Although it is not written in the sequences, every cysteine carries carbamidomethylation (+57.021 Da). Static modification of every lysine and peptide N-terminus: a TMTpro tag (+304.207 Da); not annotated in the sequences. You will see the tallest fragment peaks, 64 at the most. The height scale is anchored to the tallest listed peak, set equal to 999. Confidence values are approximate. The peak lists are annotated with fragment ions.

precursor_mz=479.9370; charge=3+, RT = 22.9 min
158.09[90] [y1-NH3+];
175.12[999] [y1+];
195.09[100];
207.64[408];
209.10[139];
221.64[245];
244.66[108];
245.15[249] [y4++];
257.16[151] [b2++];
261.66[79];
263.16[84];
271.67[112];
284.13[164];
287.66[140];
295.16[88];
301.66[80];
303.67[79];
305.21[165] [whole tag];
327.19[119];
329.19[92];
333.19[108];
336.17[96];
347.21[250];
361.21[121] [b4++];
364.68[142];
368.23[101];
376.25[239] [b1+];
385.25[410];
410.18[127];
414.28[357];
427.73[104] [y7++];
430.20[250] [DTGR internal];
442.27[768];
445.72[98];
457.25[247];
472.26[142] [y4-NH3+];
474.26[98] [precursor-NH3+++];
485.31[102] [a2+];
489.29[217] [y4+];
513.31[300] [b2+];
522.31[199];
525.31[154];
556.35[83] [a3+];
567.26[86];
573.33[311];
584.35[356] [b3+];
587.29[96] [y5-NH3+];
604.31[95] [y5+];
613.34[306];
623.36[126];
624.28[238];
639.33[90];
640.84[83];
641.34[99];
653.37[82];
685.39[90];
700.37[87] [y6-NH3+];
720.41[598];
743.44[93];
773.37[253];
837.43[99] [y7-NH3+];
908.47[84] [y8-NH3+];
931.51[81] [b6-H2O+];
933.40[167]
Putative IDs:
- AHAHLDTGRR, confident
Molecular formula: C54[13C]7H101N21[15N]2O17 | Precursor error: -2.1 ppm | Intensity explained: 35% | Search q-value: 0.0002 | Neutral mass: 1436.789 Da | Order not shown by the fragments: T7-R9

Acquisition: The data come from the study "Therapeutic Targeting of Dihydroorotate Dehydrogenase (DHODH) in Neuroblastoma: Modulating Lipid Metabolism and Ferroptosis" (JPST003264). The biological material was derived from Homo sapiens. Protein digestion was performed with trypsin. Mass spectrometer Orbitrap Fusion Lumos, fragmentation HCD.